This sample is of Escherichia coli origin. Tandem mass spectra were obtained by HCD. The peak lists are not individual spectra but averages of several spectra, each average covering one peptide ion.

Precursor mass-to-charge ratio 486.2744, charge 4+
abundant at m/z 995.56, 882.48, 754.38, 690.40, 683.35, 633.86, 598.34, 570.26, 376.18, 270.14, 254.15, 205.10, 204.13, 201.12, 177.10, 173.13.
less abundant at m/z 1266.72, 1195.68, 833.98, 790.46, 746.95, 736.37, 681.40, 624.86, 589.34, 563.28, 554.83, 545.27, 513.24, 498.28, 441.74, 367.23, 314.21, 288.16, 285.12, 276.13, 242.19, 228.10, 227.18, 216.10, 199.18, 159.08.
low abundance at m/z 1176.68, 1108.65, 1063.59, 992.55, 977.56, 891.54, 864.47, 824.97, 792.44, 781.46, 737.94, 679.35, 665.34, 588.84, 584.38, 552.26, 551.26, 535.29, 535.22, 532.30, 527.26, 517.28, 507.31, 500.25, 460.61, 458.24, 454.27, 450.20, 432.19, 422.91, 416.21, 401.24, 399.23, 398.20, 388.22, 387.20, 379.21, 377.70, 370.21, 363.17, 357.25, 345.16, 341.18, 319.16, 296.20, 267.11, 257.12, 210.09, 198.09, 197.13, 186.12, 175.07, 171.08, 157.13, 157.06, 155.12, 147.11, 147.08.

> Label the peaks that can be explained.
147.08 [internal SS-CO] | 147.11 [y1] | 157.06 [internal SS-H2O] | 159.08 [internal AS] | 173.13 [internal SL-CO] | 175.07 [internal SS] | 177.10 [a2] | 186.12 [y2-H2O] | 198.09 [internal GAS-H2O] | 199.18 [internal LL-CO] | 201.12 [internal SL] | 204.13 [y2] | 205.10 [b2] | 216.10 [internal GAS] | 227.18 [internal LL] | 242.19 [internal LK] | 257.12 [y5++] | 270.14 [internal SSL-H2O] | 276.13 [b3] | 288.16 [internal SSL] | 296.20 [internal SLL-H2O] | 314.21 [internal SLL] | 319.16 [y3] | 345.16 [b4-H2O] | 363.17 [b4] | 376.18 [y4] | 377.70 [y8++] | 379.21 [internal ALGH] | 399.23 [y12+++] | 401.24 [internal SSLL] | 422.91 [y13+++] | 432.19 [b5-H2O] | 441.74 [y9++] | 450.20 [b5] | 460.61 [y14+++] | 498.28 [y10++] | 513.24 [y5] | 535.29 [a6] | 545.27 [b6-H2O] | 552.26 [y6-H2O] | 554.83 [y11++] | 563.28 [b6] | 570.26 [y6] | 589.34 [y12-H2O++] | 598.34 [y12++] | 624.86 [y13-H2O++] | 633.86 [y13++] | 665.34 [y7-H2O] | 681.40 [y14-H2O++] | 683.35 [y7] | 690.40 [y14++] | 736.37 [y8-H2O] | 737.94 [y15-H2O++] | 746.95 [y15++] | 754.38 [y8] | 781.46 [y16-H2O++] | 790.46 [y16++] | 824.97 [y17-H2O++] | 833.98 [y17++] | 864.47 [y9-H2O] | 882.48 [y9] | 977.56 [y10-H2O] | 995.56 [y10] | 1108.65 [y11] | 1195.68 [y12] | 1266.72 [y13]

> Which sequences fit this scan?
FGASSLLASLLKALGHGDGK
Probability: 0.99
Other contenders: nothing close

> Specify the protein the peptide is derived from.
Deoxyribose-phosphate aldolase (deoC, P0A6L0), residues 235 to 254.

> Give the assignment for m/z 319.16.
The peak at m/z 319.16 comes from y3, that is, the last 3 residues (DGK), charge 1+.

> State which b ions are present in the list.
b2, b3, b4, b5 and b6.